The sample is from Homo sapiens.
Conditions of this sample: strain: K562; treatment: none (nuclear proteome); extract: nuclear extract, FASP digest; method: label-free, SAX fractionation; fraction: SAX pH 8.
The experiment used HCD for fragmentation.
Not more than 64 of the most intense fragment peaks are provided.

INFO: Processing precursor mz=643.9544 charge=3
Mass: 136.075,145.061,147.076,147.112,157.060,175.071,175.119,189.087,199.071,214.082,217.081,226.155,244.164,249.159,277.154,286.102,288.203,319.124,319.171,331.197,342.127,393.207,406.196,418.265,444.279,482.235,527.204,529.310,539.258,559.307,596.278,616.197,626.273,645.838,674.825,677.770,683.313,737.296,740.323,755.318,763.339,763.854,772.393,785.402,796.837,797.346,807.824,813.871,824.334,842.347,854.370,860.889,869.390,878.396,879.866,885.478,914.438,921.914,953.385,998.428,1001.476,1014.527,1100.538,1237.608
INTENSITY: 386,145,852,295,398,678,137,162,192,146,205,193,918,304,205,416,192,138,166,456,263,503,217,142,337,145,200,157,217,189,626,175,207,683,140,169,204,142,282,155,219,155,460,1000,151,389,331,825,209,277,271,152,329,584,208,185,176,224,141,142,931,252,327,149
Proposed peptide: SSETC(cam)QHVSEPEDLSPK [high]
Monoisotopic mass: 1928.8422 Da
Matched intensity: 56%
Protein match: Hemogen (HEMGN, Q9BXL5)
Taxon: Homo sapiens
Peak labels: 147.076: a2 | 147.112: y1 | 157.060: b2-18 | 175.071: b2 | 189.087: internal SE-28 | 199.071: internal SE-18 | 217.081: internal SE | 226.155: y2-18 | 244.164: y2 | 286.102: b3-18 | 331.197: y3 | 342.127: internal PED | 393.207: y7^2 | 444.279: y4 | 527.204: internal TC(cam)QH | 559.307: y5 | 674.825: y12-17^2 | 677.770: b12-17^2 | 785.402: y7 | 813.871: y14^2 | 869.390: y15-18^2 | 878.396: y15^2 | 914.438: y8 | 921.914: y16^2 | 1001.476: y9 | 1100.538: y10 | 1237.608: y11